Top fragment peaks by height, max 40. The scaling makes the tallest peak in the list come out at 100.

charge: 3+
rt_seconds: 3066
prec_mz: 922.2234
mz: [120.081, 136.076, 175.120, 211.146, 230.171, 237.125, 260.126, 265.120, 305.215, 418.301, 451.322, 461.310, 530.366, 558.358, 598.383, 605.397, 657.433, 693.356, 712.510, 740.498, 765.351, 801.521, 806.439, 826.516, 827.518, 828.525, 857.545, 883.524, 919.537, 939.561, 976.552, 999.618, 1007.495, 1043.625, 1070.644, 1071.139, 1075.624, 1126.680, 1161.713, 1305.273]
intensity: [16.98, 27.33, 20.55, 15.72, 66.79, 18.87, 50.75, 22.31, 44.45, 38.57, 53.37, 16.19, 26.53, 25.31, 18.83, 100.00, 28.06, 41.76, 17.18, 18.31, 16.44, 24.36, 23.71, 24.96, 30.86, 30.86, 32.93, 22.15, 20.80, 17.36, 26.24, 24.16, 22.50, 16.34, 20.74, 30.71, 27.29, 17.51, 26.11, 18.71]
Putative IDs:
#1 [+304.2071]-LC[+57.0215]DLLGVPRPQLVPK[+304.2071]PIPGS: fairly confident, 90%
Modified residues: a TMTpro tag on the N-terminus, carbamidomethylation on C2 and a TMTpro tag on K15
Formula: C114[13C]14H216N28[15N]4O32S
Theoretical neutral mass: 2763.6330 Da
Error: +5.5 ppm
Explained intensity: 30%
Bonds covered: 8 of 19
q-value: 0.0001
Protein match: Tubulin-specific chaperone D (Tbcd, Q8BYA0)
Protein's organism: Mus musculus
Measured neutral mass: 2763.648 Da
Residues the ladder does not order: C2-D3, P8-V13, P14-I17, P18-S20
Assignments: 260.126 -> y(3) | 305.215 -> cleaved tag | 693.356 -> b(3) | 418.301 -> b(1) | 1075.624 -> b(7) | 976.552 -> b(6) | 999.618 -> y(7) | 806.439 -> b(4) | 883.524 -> b(13)^2+ | 919.537 -> b(5) | 740.498 -> internal-PK[+304.2071]PI

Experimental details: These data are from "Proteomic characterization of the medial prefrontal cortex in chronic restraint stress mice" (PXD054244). Sample source (organism): Mus musculus. The sample: material: medial prefrontal cortex. Protease for the digest: trypsin. Data acquired on Orbitrap Fusion Lumos.